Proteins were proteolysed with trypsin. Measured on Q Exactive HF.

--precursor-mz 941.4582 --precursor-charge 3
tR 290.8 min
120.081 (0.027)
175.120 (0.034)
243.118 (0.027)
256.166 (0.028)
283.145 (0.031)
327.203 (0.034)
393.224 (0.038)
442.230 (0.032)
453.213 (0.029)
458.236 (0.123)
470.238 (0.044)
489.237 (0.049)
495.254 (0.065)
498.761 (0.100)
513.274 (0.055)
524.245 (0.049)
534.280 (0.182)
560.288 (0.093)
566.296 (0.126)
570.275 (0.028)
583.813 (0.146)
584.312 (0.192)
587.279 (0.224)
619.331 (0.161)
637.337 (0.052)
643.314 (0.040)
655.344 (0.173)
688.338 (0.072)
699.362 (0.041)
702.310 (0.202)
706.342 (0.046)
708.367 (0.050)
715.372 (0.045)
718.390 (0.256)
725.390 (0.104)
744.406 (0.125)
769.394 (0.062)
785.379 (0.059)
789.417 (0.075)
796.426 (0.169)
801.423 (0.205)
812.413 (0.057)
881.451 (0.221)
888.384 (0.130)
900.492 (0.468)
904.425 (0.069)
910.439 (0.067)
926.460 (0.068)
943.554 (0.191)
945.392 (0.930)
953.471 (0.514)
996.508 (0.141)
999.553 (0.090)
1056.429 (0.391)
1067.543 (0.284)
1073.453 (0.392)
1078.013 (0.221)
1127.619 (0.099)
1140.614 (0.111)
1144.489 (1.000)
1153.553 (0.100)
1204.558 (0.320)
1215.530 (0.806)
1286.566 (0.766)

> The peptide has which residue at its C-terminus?
R (arginine).

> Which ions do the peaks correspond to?
175.120	y1 +R
458.236	y4 +GPE
587.279	y5 +E
702.310	y6 +D
888.384	y8 +AD
945.392	y9 +G
1073.453	y10 +Q
1144.489	y11 +A
1215.530	y12 +A
1286.566	y13 +A
256.166	b3 +AAL
327.203	b4 +A
725.390	b9
796.426	b10 +A
996.508	b12 +AE
1067.543	b13 +A
1056.429	y10-NH3
1204.558	y26-NH3(2+)
495.254	b6-NH3
566.296	b7-NH3
637.337	b8-NH3
708.367	b9-NH3

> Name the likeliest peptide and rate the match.
AALAANAAAAAEAVAAEVAAAQGADDEGPER
Confidence: almost certain, 99%
Other possibilities: none close